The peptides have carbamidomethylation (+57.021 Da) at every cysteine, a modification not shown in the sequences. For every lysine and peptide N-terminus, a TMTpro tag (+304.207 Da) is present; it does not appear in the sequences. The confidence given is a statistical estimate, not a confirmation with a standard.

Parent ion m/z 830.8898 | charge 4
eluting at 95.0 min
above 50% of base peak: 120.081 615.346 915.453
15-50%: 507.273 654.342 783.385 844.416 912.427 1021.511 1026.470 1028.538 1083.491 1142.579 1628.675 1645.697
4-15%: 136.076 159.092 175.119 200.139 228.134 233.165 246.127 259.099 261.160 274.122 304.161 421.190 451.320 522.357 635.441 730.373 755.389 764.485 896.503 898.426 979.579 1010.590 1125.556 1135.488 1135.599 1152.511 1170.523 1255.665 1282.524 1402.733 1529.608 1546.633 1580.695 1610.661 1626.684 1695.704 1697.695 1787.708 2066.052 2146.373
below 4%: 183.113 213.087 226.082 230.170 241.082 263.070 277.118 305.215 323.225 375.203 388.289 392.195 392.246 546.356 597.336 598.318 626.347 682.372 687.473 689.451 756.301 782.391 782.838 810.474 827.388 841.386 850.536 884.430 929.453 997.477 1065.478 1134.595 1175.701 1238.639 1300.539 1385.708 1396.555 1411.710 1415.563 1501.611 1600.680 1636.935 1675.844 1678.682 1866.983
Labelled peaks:
175.119  y1
304.161  y2
615.346  y5
730.373  y6
844.416  y7
915.453  y8
1028.538  y9
1142.579  y10
1255.665  y11
1402.733  y12
1675.844  y14
392.246  b1
507.273  b2
654.342  b3
783.385  b4
912.427  b5
1026.470  b6
1083.491  b7
1170.523  b8
1546.633  b11
1645.697  b12
597.336  y5-H2O
598.318  y5-NH3
827.388  y7-NH3
898.426  y8-NH3
1125.556  y10-NH3
1238.639  y11-NH3
1385.708  y12-NH3
1065.478  b7-H2O
1152.511  b8-H2O
1300.539  b9-NH3
1415.563  b10-NH3
1529.608  b11-NH3
1628.675  b12-NH3
1787.708  b13-H2O
626.347  a3
755.389  a4
884.430  a5
200.139  internal LN-CO
213.087  internal DP
228.134  internal LN
233.165  internal LF-CO
246.127  internal CL-CO
261.160  internal LF
263.070  internal M(+15.99)D
274.122  internal CL
277.118  internal FE
375.203  internal FLN
421.190  internal CLF
120.081  F immonium
305.215  cleaved tag
Putative IDs:
- SDFEENGSM(+15.99)DNVCLFLNLANDPTIER: secure, 99%
Molecular formula: C134[13C]7H219N35[15N]2O51S2
Error: +0.1 ppm
Share of listed intensity explained: 74%
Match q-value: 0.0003
Measured neutral mass: 3319.530 Da
Order taken from the database: M9-N11, C13-L14, P22-I24

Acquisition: The sample is from Rattus norvegicus. For digestion, trypsin was used. Instrument for these spectra: Q Exactive HF.